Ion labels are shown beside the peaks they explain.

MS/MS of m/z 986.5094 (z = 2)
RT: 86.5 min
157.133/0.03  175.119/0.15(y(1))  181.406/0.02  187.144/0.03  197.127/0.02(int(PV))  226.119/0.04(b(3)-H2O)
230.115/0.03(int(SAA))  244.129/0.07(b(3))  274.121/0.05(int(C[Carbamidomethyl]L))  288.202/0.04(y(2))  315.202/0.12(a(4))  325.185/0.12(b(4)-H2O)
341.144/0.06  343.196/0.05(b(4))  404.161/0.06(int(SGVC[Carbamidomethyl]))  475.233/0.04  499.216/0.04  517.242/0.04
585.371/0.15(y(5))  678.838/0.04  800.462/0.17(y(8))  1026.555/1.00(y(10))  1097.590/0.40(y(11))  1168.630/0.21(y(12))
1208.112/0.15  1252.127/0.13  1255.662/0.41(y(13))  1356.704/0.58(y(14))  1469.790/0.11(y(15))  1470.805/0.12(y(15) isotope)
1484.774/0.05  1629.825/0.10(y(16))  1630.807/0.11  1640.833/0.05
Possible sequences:
#1 VSGVC[Carbamidomethyl]LTSAAPEGSAPVTLR | 99%
Molecular formula: C83H142N24O29S; Theoretical neutral mass: 1971.0095 Da; Bond coverage: 12 of 19; Stretches of unproven order: V1-G3, P11-E12, G13-A15, P16-T18

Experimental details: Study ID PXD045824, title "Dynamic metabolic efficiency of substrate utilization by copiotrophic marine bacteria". Species listed for the study: Alteromonas macleodii and Ruegeria pomeroyi DSS-3. Sample conditions: strain: DSS-3; material: cells; medium: acetate. The protease used was trypsin. The instrument in this experiment was Orbitrap Fusion.